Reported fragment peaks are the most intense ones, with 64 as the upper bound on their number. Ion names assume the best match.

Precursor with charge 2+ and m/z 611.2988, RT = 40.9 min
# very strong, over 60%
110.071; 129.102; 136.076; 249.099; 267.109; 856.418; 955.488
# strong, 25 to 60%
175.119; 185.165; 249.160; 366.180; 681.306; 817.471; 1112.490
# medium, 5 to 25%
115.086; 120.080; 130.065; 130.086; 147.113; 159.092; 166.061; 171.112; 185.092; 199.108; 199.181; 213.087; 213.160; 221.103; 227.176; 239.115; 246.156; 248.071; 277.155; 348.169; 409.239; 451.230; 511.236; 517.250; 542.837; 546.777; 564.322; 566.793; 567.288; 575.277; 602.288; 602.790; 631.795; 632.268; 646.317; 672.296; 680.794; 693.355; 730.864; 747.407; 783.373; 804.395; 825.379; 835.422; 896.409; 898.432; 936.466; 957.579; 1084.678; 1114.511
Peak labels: 175.119 y1 +R; 451.230 y3 +FE; 693.355 y5 +EL; 856.418 y6 +Y; 955.488 y7 +V; 546.777 y8^2+ +H; 267.109 b2 +EH; 366.180 b3 +V; 249.099 b2-18; 348.169 b3-18; 511.236 b4-18; 239.115 a2; 602.288 precursor-18^2+; 602.790 precursor-17^2+; 110.071 imm H; 120.080 imm F; 136.076 imm Y
Match: EHVYELFER
Chance of being right: 99%
Other contenders: nothing close
Chemical formula: C56H80N14O17; Theoretical neutral mass: 1220.5826 Da; Precursor mass error: +0.4 ppm; Matched intensity: 45%; Bond coverage: 6 of 8; Residues the ladder does not order: E5-L6, F7-E8

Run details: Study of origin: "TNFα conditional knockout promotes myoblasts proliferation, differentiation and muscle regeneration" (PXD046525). The sample was taken from Mus musculus. Conditions of this sample: material: primary myoblasts; genotype: floxed control (Tnf flox); time: 2 days differentiation; extract: cytoplasmic protein fraction. Proteins were proteolysed with trypsin. MS instrument: Orbitrap Exploris 480 | fragmentation: HCD.